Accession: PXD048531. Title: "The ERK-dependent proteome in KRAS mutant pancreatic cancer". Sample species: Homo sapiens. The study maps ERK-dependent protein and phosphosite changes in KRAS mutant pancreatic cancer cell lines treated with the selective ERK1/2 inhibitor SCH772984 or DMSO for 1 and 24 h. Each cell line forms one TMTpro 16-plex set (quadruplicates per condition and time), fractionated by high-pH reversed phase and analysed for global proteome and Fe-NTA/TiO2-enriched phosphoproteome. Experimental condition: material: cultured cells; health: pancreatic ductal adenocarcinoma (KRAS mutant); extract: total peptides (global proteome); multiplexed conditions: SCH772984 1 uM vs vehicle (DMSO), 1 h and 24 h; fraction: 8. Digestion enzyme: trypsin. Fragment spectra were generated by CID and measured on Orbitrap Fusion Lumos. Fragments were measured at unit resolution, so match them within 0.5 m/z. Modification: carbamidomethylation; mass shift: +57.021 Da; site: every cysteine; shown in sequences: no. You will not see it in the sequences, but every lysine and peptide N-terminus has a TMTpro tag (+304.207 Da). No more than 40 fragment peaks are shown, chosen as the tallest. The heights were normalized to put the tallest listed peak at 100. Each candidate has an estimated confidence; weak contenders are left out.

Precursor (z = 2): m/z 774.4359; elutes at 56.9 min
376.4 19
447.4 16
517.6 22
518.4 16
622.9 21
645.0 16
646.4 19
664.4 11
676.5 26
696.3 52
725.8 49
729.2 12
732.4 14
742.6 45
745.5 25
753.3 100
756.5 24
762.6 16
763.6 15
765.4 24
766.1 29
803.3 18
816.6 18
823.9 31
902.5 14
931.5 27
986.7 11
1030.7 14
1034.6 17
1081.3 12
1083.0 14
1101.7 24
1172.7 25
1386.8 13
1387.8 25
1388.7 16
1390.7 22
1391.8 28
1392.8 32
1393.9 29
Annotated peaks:
y6+	732.4
y7+ +A	803.3
y8+ +V	902.5
y9+ +Q	1030.7
y10+ +A	1101.7
y11+ +A	1172.7
b1+ +A	376.4
b2+ +A	447.4
b3+ +A	518.4
b4+ +Q	646.4
b5+ +V	745.5
b6+ +A	816.6
b8+ +GL	986.7
precursor-H2O++	765.4
Peptide call: AAAQVAGLNCLR (0.99)
PTMs: only the fixed ones; Chemical formula: C59[13C]7H115N19[15N]2O19S; Theoretical neutral mass: 1546.8574 Da; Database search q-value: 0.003; Protein's organism: Homo sapiens; Measured neutral mass: 1546.857 Da; Order not shown by the fragments: G7-L8, N9-R12